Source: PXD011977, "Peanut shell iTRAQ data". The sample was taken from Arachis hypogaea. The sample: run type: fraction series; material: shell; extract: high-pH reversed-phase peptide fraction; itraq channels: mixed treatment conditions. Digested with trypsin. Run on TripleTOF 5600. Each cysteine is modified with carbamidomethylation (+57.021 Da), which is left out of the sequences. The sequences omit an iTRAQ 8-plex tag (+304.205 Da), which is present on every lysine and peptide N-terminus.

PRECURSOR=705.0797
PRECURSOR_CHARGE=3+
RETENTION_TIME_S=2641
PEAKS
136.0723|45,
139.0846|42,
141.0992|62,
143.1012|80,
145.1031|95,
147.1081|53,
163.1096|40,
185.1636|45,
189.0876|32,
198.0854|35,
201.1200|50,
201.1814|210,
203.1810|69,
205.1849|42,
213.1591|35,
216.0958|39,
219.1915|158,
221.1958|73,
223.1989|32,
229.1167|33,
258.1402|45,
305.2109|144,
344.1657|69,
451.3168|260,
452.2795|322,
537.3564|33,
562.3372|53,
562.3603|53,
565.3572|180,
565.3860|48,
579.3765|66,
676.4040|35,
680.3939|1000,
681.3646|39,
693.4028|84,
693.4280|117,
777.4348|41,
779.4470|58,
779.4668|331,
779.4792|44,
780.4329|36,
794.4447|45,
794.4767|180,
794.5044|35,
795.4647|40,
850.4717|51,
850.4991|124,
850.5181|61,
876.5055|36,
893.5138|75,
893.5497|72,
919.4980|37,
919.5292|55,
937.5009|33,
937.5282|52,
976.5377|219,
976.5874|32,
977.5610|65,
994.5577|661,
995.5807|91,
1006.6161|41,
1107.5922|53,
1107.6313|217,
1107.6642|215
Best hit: FLDVASGIIVTNQK (99%)
PTMs: only the fixed ones
Theoretical neutral mass: 2112.2404 Da
Mass error: -10.9 ppm
Matched intensity: 64%
From protein: 3'(2'),5'-bisphosphate nucleotidase (Ahy_B03g062042, A0A444ZSZ3)
Position in protein: 401-414
Protein's organism: Arachis hypogaea
Residues the ladder does not order: none
Ion assignments: 185.1636 = int IV-CO | 198.0854 = int TN-H2O | 213.1591 = int IV | 216.0958 = int TN | 229.1167 = int LD | 305.2109 = cleaved tag | 451.3168 = y1 | 452.2795 = b1 | 562.3603 = y2-NH3 | 565.3572 = b2 | 579.3765 = y2 | 676.4040 = y3-NH3 | 680.3939 = b3 | 693.4280 = y3 | 777.4348 = y4-NH3 | 779.4668 = b4 | 794.4767 = y4 | 850.4991 = b5 | 876.5055 = y5-NH3 | 893.5497 = y5 | 919.5292 = b6-H2O | 937.5282 = b6 | 976.5377 = b7-H2O | 994.5577 = b7 | 1006.6161 = y6 | 1107.6313 = b8